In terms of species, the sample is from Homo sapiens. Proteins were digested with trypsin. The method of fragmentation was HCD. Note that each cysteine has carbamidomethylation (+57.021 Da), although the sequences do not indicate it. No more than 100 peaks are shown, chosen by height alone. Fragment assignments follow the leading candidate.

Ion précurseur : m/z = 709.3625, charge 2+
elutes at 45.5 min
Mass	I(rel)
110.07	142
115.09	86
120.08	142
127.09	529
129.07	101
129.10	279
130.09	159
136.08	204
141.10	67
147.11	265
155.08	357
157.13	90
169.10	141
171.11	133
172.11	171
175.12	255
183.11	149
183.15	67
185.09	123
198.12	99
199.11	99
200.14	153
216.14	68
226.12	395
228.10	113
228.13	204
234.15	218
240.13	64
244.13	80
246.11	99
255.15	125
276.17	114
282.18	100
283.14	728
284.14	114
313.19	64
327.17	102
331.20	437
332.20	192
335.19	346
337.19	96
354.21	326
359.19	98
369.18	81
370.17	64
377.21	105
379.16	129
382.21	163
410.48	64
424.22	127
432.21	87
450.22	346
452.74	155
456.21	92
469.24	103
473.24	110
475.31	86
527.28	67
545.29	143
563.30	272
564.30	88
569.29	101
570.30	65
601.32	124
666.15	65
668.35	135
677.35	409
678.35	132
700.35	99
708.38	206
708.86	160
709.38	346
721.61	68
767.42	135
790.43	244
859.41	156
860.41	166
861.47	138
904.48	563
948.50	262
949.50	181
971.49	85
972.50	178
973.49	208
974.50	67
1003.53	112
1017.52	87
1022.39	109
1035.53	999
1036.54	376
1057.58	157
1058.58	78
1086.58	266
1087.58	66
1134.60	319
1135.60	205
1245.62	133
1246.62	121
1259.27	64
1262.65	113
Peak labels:
y1+ +K: 147.11
y2+ +S: 234.15
y3+ +T: 335.19
y4+ +D: 450.22
y5+ +L: 563.30
y6+ +N: 677.35
y7+ +L: 790.43
y8+ +A: 861.47
y9+ +S: 948.50
y10+ +S: 1035.53
y11+ +V: 1134.60
y12+ +Q: 1262.65
b2+ +GP: 155.08
b3+ +Q: 283.14
b4+ +V: 382.21
b5+ +S: 469.24
y1-H2O+: 129.10
y1-NH3+: 130.09
y2-H2O+: 216.14
y4-H2O+: 432.21
y5-H2O+: 545.29
y10-H2O+: 1017.52
y12-NH3+: 1245.62
a2+: 127.09
a3+: 255.15
a4+: 354.21
prec-NH3++: 700.35
int(PQ-CO): 198.12
int(QV-CO): 200.14
int(PQ): 226.12
int(SSA-H2O): 228.10
int(QV): 228.13
int(SSA): 246.11
int(SSAL): 359.19
b3+ M+1: 284.14
y5+ M+1: 564.30
y6+ M+1: 678.35
y10+ M+1: 1036.54
y12-NH3+ M+1: 1246.62
Candidates:
1. GPQVSSALNLDTSK picked at isotope +1 (highly likely, 90%)
PTMs: none
Theoretical neutral mass: 1415.7256 Da
Bonds covered: 12 of 13
Protein match: Neuroblast differentiation-associated protein AHNAK (AHNAK, Q09666)
Precursor neutral mass: 1416.710 Da (M+1 peak)